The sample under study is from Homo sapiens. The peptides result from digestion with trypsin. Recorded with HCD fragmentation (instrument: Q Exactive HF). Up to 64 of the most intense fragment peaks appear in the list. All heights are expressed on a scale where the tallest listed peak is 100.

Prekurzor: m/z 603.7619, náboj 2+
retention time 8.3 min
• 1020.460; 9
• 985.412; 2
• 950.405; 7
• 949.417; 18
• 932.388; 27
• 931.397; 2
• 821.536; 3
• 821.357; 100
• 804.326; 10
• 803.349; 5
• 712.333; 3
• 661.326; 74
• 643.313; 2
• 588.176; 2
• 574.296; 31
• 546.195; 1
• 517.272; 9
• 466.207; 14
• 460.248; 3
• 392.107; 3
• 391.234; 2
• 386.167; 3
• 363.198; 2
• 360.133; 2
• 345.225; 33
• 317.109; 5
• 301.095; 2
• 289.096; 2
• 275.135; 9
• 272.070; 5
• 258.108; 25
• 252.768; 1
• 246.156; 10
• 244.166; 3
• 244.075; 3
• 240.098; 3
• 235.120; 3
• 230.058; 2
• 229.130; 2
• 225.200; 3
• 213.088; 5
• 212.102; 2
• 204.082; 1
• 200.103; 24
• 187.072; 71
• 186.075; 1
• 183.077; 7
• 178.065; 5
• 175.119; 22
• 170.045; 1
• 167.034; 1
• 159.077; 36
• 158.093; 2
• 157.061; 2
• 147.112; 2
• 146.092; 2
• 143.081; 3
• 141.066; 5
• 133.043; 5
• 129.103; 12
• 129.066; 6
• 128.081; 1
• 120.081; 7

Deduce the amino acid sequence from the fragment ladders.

The neutral mass calculated from the precursor m/z 603.7619 and charge 2+ is 1205.509 Da.

From a start of water plus a proton (19.018), the y ions read from the C-terminal end:
y1 175.119: +156.101 = R
y2 246.156: +71.037 = A
y3 345.225: +99.069 = V
y4 460.248: +115.023 = D
y5 517.272: +57.024 = G
y6 574.296: +57.024 = G
y7 661.326: +87.030 = S
y8 821.357: +160.031 = C(+57.02)
y9 949.417: +128.060 = Q
y10 1020.460: +71.043 = A
The gap from the last y ion to the whole peptide (MH+) is 186.06, which corresponds to a gap (could be A + D, or E + G, in either order)

b ladder from the N-terminus, baseline proton = 1.007:
b ion 187.072: +186.065 = a gap (could be W, or A + D, or E + G, in either order)
b ion 258.108: +71.036 = A
b ion 386.167: +128.059 = Q
b ion 546.195: +160.028 = C(+57.02)

Putting the steps together: <186.065>AQC[Carbamidomethyl]SGGDVAR. This is not a full sequence.

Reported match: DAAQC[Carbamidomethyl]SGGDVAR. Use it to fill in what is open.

186.065: DA, 186.064 by calculation
Its calculated mass is 1205.509 Da, and the precursor gives 1205.509.

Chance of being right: 99%
Labelled peaks: 133.04 (immonium C(cam)); 143.08 (internal-AA); 158.09 (y1-NH3); 159.08 (a2); 175.12 (y1); 187.07 (b2); 200.10 (internal-AQ); 229.13 (y2-NH3); 240.10 (b3-H2O); 246.16 (y2); 258.11 (b3); 289.10 (internal-QC[Carbamidomethyl]); 317.11 (internal-SGGD); 345.23 (y3); 360.13 (internal-AQC[Carbamidomethyl]); 386.17 (b4); 460.25 (y4); 466.21 (y9-H2O 2+); 517.27 (y5); 546.20 (b5); 574.30 (y6); 643.31 (y7-H2O); 661.33 (y7); 803.35 (y8-H2O); 804.33 (y8-NH3); 821.36 (y8); 931.40 (y9-H2O); 932.39 (y9-NH3); 949.42 (y9); 1020.46 (y10)